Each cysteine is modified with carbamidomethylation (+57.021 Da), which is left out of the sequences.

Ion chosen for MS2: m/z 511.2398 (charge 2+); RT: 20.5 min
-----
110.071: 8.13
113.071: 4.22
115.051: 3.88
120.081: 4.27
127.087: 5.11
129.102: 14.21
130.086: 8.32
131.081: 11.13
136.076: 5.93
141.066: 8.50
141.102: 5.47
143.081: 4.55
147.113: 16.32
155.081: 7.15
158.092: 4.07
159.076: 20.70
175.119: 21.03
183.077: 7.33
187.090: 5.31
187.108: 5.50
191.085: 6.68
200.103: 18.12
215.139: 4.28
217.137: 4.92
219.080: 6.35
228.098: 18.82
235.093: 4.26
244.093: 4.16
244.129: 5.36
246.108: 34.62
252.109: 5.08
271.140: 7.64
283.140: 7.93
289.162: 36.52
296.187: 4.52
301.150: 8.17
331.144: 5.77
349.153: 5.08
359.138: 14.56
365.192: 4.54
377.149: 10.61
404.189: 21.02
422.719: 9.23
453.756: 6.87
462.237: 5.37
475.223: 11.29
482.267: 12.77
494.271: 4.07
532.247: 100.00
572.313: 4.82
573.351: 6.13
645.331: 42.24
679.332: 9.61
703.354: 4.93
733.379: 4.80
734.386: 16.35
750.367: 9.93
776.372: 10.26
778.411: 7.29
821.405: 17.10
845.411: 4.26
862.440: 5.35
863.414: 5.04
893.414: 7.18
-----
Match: TGSMIGAN[Deamidated]GGR [firm, 99%]
Modifications: deamidation on N8; Theoretical neutral mass: 1020.4658 Da; Bond coverage: 8 of 10; Protein match: Vacuolar protein sorting-associated protein 35 (A0A0F7SV75); Order not fixed by the main ion series: T1-G2
Fragment matches: 115.051 int. GG | 131.081 a2+ | 141.066 b2-H2O+ | 158.092 y1-NH3+ | 159.076 b2+ | 175.119 y1+ | 191.085 int. SM-CO | 219.080 int. SM | 228.098 b3-H2O+ | 244.093 int. GAN[Deamidated] | 246.108 b3+ | 289.162 y3+ | 349.153 a4+ | 359.138 b4-H2O+ | 377.149 b4+ | 404.189 y4+ | 475.223 y5+ | 532.247 y6+ | 645.331 y7+ | 776.372 y8+

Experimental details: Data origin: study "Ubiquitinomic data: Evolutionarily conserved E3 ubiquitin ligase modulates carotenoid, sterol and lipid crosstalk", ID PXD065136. Species sampled: Phaffia rhodozyma. Recorded for this sample: strain: CBS 6938; material: cells; time: 12 h culture; extract: K-ε-GG ubiquitin remnant peptide enrichment. For digestion, trypsin was used. Measured on Q Exactive HF-X (HCD).